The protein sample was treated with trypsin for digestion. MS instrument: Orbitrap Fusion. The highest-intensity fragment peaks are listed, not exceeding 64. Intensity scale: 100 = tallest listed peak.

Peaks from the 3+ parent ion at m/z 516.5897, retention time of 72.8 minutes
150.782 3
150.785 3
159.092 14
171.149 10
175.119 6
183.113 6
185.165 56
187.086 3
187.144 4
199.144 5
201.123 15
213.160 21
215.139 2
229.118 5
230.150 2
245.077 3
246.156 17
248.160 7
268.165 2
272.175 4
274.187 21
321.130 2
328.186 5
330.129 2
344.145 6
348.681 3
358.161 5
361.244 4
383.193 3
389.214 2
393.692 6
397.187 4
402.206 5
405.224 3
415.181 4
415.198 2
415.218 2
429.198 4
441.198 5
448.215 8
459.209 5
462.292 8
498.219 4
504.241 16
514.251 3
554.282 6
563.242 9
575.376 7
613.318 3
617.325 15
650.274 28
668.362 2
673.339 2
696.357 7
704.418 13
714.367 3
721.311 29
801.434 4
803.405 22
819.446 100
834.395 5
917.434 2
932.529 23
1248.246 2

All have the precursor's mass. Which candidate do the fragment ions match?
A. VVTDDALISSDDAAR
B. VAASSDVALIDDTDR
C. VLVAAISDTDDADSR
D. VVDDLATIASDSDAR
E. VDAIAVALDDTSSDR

D, that is, VVDDLATIASDSDAR. Matched ions (b and y): 7 for A, 1 for B, 4 for C, 11 for D and 1 for E.

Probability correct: 0.99
Explained peaks: 171.149 [a(2)+], 175.119 [y(1)+], 199.144 [b(2)+], 246.156 [y(2)+], 330.129 [int. VDD], 344.145 [int. DDL], 415.181 [int. DDLA], 429.198 [b(4)+], 448.215 [y(4)+], 563.242 [y(5)+], 613.318 [b(6)+], 650.274 [y(6)+], 696.357 [b(7)-H2O+], 714.367 [b(7)+], 721.311 [y(7)+], 834.395 [y(8)+], 917.434 [y(9)-H2O+]